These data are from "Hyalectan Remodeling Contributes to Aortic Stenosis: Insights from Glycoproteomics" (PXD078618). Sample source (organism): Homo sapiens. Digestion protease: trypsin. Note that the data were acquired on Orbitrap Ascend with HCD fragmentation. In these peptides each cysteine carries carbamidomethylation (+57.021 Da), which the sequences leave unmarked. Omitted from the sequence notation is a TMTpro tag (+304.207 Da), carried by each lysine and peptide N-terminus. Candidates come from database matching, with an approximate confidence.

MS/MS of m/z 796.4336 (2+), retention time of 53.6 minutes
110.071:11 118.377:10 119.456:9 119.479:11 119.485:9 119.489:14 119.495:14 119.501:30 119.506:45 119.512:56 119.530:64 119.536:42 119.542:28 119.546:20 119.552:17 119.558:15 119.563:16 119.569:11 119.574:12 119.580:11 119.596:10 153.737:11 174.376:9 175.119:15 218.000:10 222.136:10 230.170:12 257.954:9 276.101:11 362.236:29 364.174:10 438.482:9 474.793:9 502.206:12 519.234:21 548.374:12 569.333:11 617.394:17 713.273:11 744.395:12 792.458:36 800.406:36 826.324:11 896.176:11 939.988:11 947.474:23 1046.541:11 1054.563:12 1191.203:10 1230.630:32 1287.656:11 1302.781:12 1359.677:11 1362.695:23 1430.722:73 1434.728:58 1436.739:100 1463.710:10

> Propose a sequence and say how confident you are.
{"GPSVFPLAPCSR": 0.99}

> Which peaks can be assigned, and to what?
y1 (175.12), b1 (362.24), y4-NH3 (502.21), y4 (519.23), b5 (792.46), y7 (800.41), y8 (947.47), y9 (1046.54), y11 (1230.63)

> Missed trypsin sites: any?
No, none.

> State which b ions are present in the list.
b1 and b5.

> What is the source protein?
Immunoglobulin heavy constant gamma 2 (IGHG2, P01859), residues 5 to 16; it is shared, with other genes numbering 2.